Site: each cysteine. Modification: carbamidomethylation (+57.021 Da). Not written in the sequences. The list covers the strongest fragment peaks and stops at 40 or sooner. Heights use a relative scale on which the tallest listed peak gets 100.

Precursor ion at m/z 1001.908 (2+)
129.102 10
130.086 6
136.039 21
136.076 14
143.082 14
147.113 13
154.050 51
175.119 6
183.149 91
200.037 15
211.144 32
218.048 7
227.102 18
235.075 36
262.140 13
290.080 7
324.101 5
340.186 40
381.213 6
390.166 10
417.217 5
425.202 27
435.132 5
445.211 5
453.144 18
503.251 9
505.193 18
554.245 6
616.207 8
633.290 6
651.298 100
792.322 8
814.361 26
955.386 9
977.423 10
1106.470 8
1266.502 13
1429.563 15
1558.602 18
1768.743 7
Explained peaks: y5 at 651.298 | internal-PI-CO at 183.149 | internal-PIE at 340.186 | b2 at 235.075 | internal-PI at 211.144 | y3 at 425.202 | y6 at 814.361 | internal-PEYD at 505.193 | internal-EYC at 453.144 | y11 at 1558.602 | internal-PE at 227.102 | y10 at 1429.563 | imm Y at 136.076 | y9 at 1266.502 | y1 at 147.113 | y2 at 262.140 | y1-H2O at 129.102 | y7 at 977.423 | internal-YPE at 390.166 | internal-PIEY at 503.251 | internal-YCEY at 616.207 | y8 at 1106.470 | internal-PIEYCE at 792.322 | internal-CE at 290.080 | y13 at 1768.743 | y5-H2O at 633.290 | y4 at 554.245 | y1-NH3 at 130.086 | b4-CH4SO at 381.213 | internal-EYC-H2O at 435.132 | b4 at 445.211 | a4 at 417.217 | internal-YC at 324.101
Potential peptides:
  SM[Oxidation]PIEYCEYYPEYDK	firm
Modified residues: oxidation on M2 | Monoisotopic mass: 2001.8012 Da | Share of listed intensity explained: 83% | Bonds covered: 12 of 14 | Measured neutral mass: 2001.801 Da | Cleavage: one end was not made by the enzyme | Residues the ladder does not order: S1-M2, P3-I4

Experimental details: Species in the dataset: Spodoptera frugiperda and Trichoplusia ni. Sample details: strain: Sf21; material: cells; extract: tryptic peptides, high pH reversed-phase prefractionated; method: MaxQuant Andromeda peak list, HCD FTMS. Digestion: trypsin. The peak lists were processed by MaxQuant, which moves fragments of known charge to their 1+ m/z.